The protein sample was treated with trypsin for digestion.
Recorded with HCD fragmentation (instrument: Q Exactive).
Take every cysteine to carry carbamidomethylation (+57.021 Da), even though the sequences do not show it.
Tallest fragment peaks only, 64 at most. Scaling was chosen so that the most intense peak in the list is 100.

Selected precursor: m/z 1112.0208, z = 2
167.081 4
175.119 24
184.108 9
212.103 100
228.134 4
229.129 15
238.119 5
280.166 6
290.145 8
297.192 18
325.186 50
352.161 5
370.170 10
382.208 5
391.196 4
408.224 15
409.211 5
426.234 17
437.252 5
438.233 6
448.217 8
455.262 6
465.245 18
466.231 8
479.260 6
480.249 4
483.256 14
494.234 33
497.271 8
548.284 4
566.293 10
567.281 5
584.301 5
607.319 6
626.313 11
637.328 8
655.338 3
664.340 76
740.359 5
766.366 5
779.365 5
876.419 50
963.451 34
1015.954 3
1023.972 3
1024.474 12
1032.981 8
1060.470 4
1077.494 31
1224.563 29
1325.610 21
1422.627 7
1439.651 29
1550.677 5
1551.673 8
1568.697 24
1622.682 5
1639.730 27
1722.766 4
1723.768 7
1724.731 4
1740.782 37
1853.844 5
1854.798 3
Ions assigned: 175.12 y_1, 184.11 int(PN-CO), 212.10 int(PN), 228.13 a_3, 238.12 b_3-H2O, 290.15 y_2, 325.19 int(PNI), 352.16 b_4-H2O, 370.17 b_4, 426.23 int(TPNI), 455.26 a_5, 465.25 b_5-H2O, 466.23 b_5-NH3, 483.26 b_5, 494.23 y_4, 497.27 int(PNITA), 566.29 b_6-H2O, 567.28 b_6-NH3, 584.30 b_6, 607.32 y_5, 626.31 int(PNITAE), 637.33 b_7-H2O, 655.34 b_7, 664.34 y_6, 766.37 b_8-H2O, 779.37 y_7, 876.42 y_8, 963.45 y_9, 1023.97 y_19-H2O++, 1024.47 y_19-NH3++, 1032.98 y_19++, 1060.47 y_10-NH3, 1077.49 y_10, 1224.56 y_11, 1325.61 y_12, 1422.63 y_13-NH3, 1439.65 y_13, 1550.68 y_14-H2O, 1551.67 y_14-NH3, 1568.70 y_14, 1639.73 y_15, 1722.77 y_16-H2O, 1723.77 y_16-H2O 13C, 1740.78 y_16
Sequences that fit:
  GTPNITAENTFNSPDGLGFDR	very high, 99%
Chemical formula: C95H143N27O35
Monoisotopic mass: 2222.0240 Da
Explained intensity: 86%